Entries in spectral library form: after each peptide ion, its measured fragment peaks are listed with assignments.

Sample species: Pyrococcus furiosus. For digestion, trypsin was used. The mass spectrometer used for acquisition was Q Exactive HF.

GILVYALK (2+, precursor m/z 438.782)
143.118 [100] <a2>
494.297 [22] <y4>
123.081 [21]
260.197 [21] <y2>
185.165 [19] <internal LV-CO>
706.453 [17] <y6>
171.113 [17] <b2>
334.176 [17] <internal VYA>
165.063 [15]
133.065 [15]
213.160 [14] <internal LV>
593.364 [13] <y5>
136.076 [12] <immonium Y>
376.223 [12] <internal LVY>
147.113 [11] <y1>
129.102 [11] <y1-H2O>
331.233 [11] <y3>
447.259 [10] <internal LVYA>
263.139 [9] <internal VY>
235.108 [8] <internal YA>
245.968 [8]
325.132 [6]
120.081 [5]
113.060 [5]
139.075 [5]
115.076 [5]
169.085 [5]
131.070 [4]
130.086 [4] <y1-NH3>
110.072 [4]
125.059 [3]
145.050 [3]
284.194 [3] <b3>
199.976 [3]
141.091 [3]
420.171 [3]
111.080 [3]
238.025 [3]
348.193 [3] <internal YAL>
172.990 [2]
178.053 [2]
492.266 [2]
239.176 [2]
175.120 [2]
229.015 [2]
242.185 [2] <y2-H2O>
192.721 [2]
271.146 [2]
215.137 [2]
237.111 [2]
152.070 [2]
160.044 [2]
157.452 [2]
183.982 [2]
Est. probability: 99%

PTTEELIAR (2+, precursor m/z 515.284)
380.134 [100]
425.191 [75]
206.649 [66]
932.494 [21] <y8>
175.119 [21] <y1>
831.449 [19] <y7>
171.113 [17] <a2>
129.102 [14]
152.070 [8]
110.071 [8]
379.184 [7]
204.135 [7]
130.086 [6]
730.411 [6] <y6>
169.133 [6]
181.097 [6] <b2-H2O>
147.112 [5]
199.107 [5] <b2>
352.140 [5]
452.237 [5]
470.247 [4]
601.364 [4] <y5>
136.076 [4]
116.071 [4]
468.011 [4]
233.133 [4]
228.135 [4]
1063.781 [4]
164.677 [4]
120.535 [3]
313.905 [3]
173.129 [3]
Est. probability: 99%